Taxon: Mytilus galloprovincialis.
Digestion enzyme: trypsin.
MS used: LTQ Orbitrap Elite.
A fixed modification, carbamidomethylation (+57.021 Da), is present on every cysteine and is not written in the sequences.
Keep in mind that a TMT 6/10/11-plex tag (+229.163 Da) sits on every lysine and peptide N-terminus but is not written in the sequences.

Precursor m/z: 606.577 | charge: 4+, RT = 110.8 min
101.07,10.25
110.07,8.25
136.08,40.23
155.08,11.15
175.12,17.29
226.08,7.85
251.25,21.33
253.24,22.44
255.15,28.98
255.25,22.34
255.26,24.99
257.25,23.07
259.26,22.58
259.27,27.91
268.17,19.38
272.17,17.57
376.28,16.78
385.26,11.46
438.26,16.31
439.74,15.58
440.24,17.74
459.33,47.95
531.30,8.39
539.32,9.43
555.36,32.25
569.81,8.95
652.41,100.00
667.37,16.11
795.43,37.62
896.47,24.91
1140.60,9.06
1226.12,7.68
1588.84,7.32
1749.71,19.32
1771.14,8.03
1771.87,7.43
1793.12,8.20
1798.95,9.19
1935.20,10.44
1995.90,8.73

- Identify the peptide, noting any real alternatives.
  #1 AHTQQTIEYIQNDPGILPR (confidence 99%)

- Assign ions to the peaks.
  101.07 (Imm-Q) | 110.07 (Imm-H) | 136.08 (Imm-Y) | 155.08 (int(PG)) | 175.12 (y1) | 255.15 (y2-NH3) | 268.17 (int(PGI)) | 272.17 (y2) | 385.26 (y3) | 438.26 (b2) | 439.74 (b6-H2O 2+) | 539.32 (b3) | 555.36 (y5) | 569.81 (b8 2+) | 652.41 (y6) | 667.37 (b4) | 795.43 (b5) | 896.47 (b6) | 1771.87 (b13)

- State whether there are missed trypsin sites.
  No, none.

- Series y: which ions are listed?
  y1, y2, y3, y5 and y6.

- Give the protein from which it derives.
  MICOS complex subunit (MGAL_10B004737, A0A8B6DVZ6), residues 78 to 96.

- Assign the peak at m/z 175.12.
  m/z 175.12 is assigned as y1, that is, the last residue (R), charge 1+.